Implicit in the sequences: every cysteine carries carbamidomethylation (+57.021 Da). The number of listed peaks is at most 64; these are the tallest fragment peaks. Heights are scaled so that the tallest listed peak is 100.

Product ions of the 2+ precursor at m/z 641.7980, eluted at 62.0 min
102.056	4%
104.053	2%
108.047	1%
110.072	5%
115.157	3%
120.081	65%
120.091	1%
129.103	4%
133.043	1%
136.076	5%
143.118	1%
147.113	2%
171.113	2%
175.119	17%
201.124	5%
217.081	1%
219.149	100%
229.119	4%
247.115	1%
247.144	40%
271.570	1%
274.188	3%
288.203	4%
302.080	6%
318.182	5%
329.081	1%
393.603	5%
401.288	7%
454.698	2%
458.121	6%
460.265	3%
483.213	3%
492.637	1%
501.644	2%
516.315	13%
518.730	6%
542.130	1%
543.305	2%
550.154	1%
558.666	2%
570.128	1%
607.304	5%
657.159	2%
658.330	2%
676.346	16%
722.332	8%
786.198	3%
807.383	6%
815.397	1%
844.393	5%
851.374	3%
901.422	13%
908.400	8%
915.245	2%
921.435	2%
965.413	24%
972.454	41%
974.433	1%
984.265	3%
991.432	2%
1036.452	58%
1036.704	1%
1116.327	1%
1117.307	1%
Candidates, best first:
* FVAGGEDM(+15.99)WVR, probability 99%
Mods: oxidation on M8
Calculated mass: 1281.5812 Da
Backbone bonds with an ion: 9 of 10
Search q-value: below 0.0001
Order taken from the database: F1-V2
Peak identities:
102.056 → imm E
104.053 → imm M
120.081 → imm F
143.118 → internal-VA-CO
171.113 → internal-VA
175.119 → y1
219.149 → a2
247.144 → b2
274.188 → y2
318.182 → b3
454.698 → y7++
460.265 → y3
483.213 → y8++
518.730 → y9++
543.305 → y4-CH4SO
607.304 → y4
658.330 → y5-CH4SO
722.332 → y5
844.393 → y7-CH4SO
851.374 → y6
901.422 → y8-CH4SO
908.400 → y7
965.413 → y8
972.454 → y9-CH4SO
1036.452 → y9

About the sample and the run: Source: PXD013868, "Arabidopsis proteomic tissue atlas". This one is from Arabidopsis thaliana. Sample details: strain: Columbia-0; genotype: wild type. Peptides were produced with trypsin as the protease. MS2 spectra: HCD, acquired on Q Exactive HF.